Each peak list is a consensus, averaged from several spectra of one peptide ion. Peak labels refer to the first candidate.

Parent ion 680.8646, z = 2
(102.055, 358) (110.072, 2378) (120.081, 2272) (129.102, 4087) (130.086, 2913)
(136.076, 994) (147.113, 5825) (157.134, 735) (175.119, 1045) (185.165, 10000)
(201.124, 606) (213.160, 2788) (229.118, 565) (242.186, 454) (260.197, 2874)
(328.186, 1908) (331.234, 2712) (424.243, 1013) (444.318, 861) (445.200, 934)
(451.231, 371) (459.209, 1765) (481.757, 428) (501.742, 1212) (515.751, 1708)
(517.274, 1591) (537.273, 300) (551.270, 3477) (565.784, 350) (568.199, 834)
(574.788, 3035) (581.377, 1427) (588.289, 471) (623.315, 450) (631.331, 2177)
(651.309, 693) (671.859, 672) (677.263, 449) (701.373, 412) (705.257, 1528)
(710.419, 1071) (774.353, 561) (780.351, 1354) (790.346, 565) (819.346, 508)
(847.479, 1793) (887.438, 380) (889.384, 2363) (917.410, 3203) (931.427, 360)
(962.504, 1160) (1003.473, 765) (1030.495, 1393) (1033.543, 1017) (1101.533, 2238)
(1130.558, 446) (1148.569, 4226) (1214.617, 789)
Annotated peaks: 147.113 = y1; 260.197 = y2; 331.234 = y3; 444.318 = y4; 581.377 = y5; 710.419 = y6; 847.479 = y7; 424.243 = y7²⁺; 962.504 = y8; 481.757 = y8²⁺; 1033.543 = y9; 517.274 = y9²⁺; 1148.569 = y10; 574.788 = y10²⁺; 631.331 = y11²⁺; 213.160 = b2; 328.186 = b3; 651.309 = b6; 780.351 = b7; 917.410 = b8; 459.209 = b8²⁺; 1030.495 = b9; 515.751 = b9²⁺; 1101.533 = b10; 551.270 = b10²⁺; 1214.617 = b11; 129.102 = y1-H2O; 130.086 = y1-NH3; 242.186 = y2-H2O; 1130.558 = y10-H2O; 565.784 = y10-H2O²⁺; 185.165 = a2; 623.315 = a6; 671.859 = precursor-H2O²⁺; 201.124 = ID-CO internal; 229.118 = ID internal; 451.231 = EHIA internal; 102.055 = Imm-E; 110.072 = Imm-H
Proposed peptide: VIDADHEHIAIK
Reliability: confident
Also possible: n/a
Modified residues: none
Calculated mass: 1359.7147 Da
Bonds covered: 11 of 11
Protein: Small ribosomal subunit protein uS2 (rpsB, P0A7V0)
Location: 163-174

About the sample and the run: The sample is from Escherichia coli. Spectra were acquired by HCD fragmentation.